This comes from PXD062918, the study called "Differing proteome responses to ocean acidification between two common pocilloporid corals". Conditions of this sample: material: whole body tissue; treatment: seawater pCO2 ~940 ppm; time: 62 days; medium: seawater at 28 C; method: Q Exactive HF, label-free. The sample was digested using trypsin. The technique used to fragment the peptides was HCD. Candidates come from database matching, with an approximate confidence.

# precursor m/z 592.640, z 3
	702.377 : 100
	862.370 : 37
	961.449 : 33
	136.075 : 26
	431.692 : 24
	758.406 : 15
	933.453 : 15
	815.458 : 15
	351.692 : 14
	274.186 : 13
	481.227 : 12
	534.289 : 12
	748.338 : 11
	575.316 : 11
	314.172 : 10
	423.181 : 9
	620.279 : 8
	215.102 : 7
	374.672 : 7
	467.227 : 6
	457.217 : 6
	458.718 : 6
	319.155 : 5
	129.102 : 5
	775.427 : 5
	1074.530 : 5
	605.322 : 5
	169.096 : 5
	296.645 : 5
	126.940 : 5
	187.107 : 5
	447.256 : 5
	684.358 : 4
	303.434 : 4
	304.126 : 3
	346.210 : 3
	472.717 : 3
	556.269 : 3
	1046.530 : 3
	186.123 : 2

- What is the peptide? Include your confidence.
  DGRGAYQNVIPASTGAAK
Conf.: 99%

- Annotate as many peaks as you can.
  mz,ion
129.10,y1-H2O
136.08,immonium Y
169.10,int(PA)
346.21,y4
351.69,y8++
374.67,b7++
423.18,b8-NH3++
431.69,b8++
447.26,y5
457.22,b5
472.72,b9-NH3++
481.23,b9++
534.29,y6
605.32,y7
620.28,b6
684.36,y8-H2O
702.38,y8
748.34,b7
815.46,y9
862.37,b8
933.45,a9
961.45,b9
1046.53,a10
1074.53,b10

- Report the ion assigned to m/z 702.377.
  The ion y8 accounts for m/z 702.377: the last 8 residues (PASTGAAK), charge 1+.

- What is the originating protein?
  glyceraldehyde-3-phosphate dehydrogenase (phosphorylating) (tdh1, A0A2B4RUH2), residues 188 to 205.

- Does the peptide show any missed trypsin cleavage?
  It contains 1, located after R3.

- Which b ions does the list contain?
  b5, b6, b7, b8, b9 and b10.